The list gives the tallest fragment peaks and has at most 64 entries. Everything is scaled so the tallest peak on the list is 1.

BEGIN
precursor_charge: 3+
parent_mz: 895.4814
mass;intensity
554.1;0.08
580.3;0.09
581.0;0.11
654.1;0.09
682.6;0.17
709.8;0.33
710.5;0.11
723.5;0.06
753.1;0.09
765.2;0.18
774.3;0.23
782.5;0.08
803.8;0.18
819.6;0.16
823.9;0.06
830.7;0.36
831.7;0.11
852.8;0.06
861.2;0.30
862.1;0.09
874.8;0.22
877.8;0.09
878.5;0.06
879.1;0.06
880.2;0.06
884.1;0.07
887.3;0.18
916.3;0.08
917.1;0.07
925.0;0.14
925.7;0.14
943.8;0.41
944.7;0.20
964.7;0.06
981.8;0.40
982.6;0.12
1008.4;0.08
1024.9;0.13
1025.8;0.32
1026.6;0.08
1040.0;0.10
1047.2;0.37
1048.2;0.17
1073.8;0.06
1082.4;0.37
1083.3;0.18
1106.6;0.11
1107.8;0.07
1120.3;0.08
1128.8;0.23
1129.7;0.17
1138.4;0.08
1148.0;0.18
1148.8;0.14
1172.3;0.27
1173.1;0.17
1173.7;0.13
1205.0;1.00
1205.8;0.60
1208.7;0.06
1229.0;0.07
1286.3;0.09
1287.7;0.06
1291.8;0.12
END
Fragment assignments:
ion	m/z
y9	1106.6
y12²⁺ +PLT	709.8
y13²⁺ +E	774.3
y14²⁺ +L	830.7
y15²⁺ +I	887.3
y16²⁺ +L	943.8
y17²⁺ +Y	1024.9
y18²⁺ +N	1082.4
y19²⁺ +M	1148.0
y20²⁺ +N	1205.0
y20³⁺	803.8
y21²⁺ +Y	1286.3
b8-NH3	1008.4
y14³⁺ or y9²⁺	554.1
y9 isotope	1107.8
Match: LYNMNYLILEPLTPYTDILEKK
Match probability: 0.99
Monoisotopic mass: 2683.4183 Da
Precursor mass error: +1.5 ppm
Share of listed intensity explained: 35%
Cleavages seen: 11 of 21
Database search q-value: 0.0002
Measured neutral mass: 2683.422 Da

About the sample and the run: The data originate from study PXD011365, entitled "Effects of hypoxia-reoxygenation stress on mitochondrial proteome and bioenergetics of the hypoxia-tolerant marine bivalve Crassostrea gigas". The sample is from Magallana gigas. Digested with trypsin. Fragment m/z values are accurate only to about 0.5.